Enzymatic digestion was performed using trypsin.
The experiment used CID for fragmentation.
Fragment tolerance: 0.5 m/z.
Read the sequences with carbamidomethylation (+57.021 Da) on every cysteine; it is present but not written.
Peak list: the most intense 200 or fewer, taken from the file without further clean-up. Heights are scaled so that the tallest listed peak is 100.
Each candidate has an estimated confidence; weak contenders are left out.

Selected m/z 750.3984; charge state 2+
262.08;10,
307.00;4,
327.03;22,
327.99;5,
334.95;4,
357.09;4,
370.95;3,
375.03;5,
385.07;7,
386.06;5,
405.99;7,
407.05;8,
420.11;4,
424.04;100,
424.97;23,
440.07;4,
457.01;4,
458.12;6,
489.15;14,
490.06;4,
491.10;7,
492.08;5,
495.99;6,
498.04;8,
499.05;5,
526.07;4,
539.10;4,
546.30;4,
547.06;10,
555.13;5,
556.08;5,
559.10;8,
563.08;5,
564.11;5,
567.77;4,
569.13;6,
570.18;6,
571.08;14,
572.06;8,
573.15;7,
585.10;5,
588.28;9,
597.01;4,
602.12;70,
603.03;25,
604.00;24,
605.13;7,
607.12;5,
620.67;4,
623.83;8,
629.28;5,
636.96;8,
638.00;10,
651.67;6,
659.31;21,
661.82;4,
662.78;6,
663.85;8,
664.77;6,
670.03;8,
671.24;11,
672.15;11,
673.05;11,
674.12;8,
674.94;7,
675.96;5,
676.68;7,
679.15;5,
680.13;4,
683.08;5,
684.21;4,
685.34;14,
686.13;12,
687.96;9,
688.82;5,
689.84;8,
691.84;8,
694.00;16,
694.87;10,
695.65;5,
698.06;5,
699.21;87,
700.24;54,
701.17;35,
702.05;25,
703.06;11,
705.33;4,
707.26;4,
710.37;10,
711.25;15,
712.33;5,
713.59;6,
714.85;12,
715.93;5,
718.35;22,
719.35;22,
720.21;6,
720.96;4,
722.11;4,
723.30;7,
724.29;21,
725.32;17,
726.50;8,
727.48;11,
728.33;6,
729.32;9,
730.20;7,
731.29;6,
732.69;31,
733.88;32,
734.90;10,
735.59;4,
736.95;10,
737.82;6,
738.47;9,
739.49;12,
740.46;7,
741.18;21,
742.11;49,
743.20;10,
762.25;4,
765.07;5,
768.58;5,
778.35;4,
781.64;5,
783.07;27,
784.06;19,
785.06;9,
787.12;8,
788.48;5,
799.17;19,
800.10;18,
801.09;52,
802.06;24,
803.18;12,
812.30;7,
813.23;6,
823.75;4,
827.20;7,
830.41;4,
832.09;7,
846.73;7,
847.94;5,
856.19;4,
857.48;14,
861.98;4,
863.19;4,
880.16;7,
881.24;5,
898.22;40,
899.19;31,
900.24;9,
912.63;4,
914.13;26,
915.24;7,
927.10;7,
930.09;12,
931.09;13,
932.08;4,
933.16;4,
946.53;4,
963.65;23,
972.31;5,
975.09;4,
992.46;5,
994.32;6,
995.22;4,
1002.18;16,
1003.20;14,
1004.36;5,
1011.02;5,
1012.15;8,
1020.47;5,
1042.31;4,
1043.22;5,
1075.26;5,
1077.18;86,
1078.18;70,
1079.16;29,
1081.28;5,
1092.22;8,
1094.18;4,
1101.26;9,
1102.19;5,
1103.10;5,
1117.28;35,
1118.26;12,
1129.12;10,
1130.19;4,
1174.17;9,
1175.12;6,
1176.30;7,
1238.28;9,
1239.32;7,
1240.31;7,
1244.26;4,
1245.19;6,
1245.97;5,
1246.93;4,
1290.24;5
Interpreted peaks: y2 334.95, y3 405.99, b5 498.04, y5 602.12, y5 isotope 603.03, y13 2+ 714.85, precursor-H2O 2+ 741.18, precursor-NH3 2+ 742.11, b8 799.17, b9 898.22, y9 1002.18, y10 1101.26, y10 isotope 1102.19
Candidates, best first:
1. ADLVVSDVVPVACR, high
Chemical formula: C64H110N18O21S; Explained intensity: 12%; Bond coverage: 7 of 13; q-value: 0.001; Neutral mass: 1498.782 Da; Stretches of unproven order: D2-V4, S6-V8, P10-V11, C13-R14